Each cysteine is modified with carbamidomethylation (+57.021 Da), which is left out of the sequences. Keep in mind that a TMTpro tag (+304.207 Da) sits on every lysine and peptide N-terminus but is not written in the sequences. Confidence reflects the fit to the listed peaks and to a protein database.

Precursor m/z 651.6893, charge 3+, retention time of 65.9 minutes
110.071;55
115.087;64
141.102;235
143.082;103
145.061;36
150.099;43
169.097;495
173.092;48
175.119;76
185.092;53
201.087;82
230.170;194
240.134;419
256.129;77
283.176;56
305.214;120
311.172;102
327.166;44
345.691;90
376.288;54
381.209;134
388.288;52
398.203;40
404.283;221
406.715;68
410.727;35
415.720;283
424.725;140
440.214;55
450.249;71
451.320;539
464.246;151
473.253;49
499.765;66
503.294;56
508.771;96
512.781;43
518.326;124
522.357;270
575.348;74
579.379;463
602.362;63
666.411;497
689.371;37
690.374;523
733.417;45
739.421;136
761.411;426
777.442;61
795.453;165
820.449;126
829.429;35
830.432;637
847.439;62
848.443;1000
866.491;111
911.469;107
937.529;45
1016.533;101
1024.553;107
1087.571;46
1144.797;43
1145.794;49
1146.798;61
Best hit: VNGDASPAAAESGAK
How sure: 0.99
Other possibilities: -
Formula: C70[13C]14H139N19[15N]4O29; Precursor mass error: +0.0 ppm; Cleavages seen: 13 of 14; Protein: Myristoylated alanine-rich C-kinase substrate (MARCKS, P29966); Residues: 41-55; Organism: Homo sapiens; Precursor neutral mass: 1952.046 Da; Order taken from the database: P7-A8
Peak annotations:
b6 848.443
b6-H2O 830.432
y1 451.320
b4 690.374
y4 666.411
int PA 169.097
y3 579.379
b5 761.411
int PAA 240.134
y2 522.357
int PA-CO 141.102
b1 404.283
y5 795.453
a6 820.449
b2 518.326
cleaved tag 305.214
y6 866.491
int AA 143.082
int PAAA 311.172
b8 1016.533
int AE 201.087
int ASP 256.129
b3 575.348
int AA-CO 115.087
y5-H2O 777.442
int PAAAE 440.214
a1 376.288
int SP 185.092
int AE-CO 173.092
b9 1087.571
a5 733.417
y7 937.529
int ASPA 327.166
int SG 145.061

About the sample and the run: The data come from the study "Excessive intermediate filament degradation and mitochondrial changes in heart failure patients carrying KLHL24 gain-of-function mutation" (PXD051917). Organism(s): Homo sapiens. Proteolysis: trypsin. Note that the data were acquired on Orbitrap Exploris 480 with HCD fragmentation.